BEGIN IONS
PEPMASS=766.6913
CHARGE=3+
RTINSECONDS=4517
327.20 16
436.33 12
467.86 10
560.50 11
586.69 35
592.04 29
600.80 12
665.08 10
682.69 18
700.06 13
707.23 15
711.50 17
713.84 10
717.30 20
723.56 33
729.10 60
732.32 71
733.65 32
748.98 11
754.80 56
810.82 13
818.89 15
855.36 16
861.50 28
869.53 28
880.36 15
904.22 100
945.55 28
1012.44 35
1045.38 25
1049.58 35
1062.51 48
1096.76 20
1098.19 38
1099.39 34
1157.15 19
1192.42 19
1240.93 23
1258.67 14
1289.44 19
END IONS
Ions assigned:
y5: 560.50
y6: 707.23
y12++: 732.32
y14++: 810.82
y16++: 904.22
y19++: 1049.58
y19+++: 700.06
y20+++: 729.10
b12++: 600.80
b19++: 1012.44
b20++: 1062.51
b4-H2O: 327.20
b14-H2O++: 713.84
Best hit: (ac)-ASSGM(ox)ADSANHLPFFFGNITR - good
Monoisotopic mass: 2297.0535 Da
Cleavages seen: 10 of 20
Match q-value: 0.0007
Protein's organism: Homo sapiens
Observed mass: 2297.052 Da

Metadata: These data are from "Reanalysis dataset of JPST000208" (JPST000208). The sample was sourced from Homo sapiens. Sample details: material: cultured cells; health: colorectal cancer; mixed cell lines: SW480 (non-metastatic) and SW620 (metastatic). The protease used was trypsin. For these measurements the instrument was LTQ Orbitrap Velos. Fragment m/z values are accurate only to about 0.5.